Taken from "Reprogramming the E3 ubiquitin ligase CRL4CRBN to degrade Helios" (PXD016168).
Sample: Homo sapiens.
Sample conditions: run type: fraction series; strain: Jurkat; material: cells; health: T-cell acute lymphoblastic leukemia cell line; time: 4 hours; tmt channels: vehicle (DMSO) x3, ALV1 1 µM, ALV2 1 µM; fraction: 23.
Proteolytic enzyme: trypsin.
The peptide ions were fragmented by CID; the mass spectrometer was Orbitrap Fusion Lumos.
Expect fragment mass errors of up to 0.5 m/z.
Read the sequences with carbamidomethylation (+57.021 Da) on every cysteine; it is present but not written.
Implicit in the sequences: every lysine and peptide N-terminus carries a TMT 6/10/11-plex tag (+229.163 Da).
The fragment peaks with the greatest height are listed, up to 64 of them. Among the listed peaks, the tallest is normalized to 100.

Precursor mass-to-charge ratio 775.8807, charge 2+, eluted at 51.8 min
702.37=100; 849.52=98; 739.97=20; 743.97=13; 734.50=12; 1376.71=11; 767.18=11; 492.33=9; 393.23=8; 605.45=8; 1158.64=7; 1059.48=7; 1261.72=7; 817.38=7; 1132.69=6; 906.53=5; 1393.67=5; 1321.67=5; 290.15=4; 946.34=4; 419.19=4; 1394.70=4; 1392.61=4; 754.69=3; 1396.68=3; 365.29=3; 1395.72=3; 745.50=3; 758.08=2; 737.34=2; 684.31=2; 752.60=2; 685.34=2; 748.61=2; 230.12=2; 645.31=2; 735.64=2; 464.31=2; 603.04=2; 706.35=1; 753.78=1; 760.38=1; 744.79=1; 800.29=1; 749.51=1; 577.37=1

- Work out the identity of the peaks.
  290.15 = y2 +DR, 419.19 = y3 +E, 702.37 = y6 +GPE, 817.38 = y7 +D, 946.34 = y8 +E, 1059.48 = y9 +L, 1158.64 = y10 +V, 393.23 = b1 +Y, 492.33 = b2 +V, 605.45 = b3 +L, 734.50 = b4 +E, 849.52 = b5 +D, 906.53 = b6 +G, 1132.69 = b8 +PE, 1261.72 = b9 +E, 1376.71 = b10 +D, 684.31 = y6-H2O, 365.29 = a1, 767.18 = parent-H2O^2, 735.64 = b4 iso1

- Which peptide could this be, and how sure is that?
  - YVLEDGPEEDR - 0.99

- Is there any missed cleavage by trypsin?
  None were missed.

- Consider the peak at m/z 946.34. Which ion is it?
  The signal at m/z 946.34 is annotated y8: the last 8 residues (EDGPEEDR), charge 1+.

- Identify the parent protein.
  Tubulin-specific chaperone E (TBCE, Q15813), residues 89 to 99.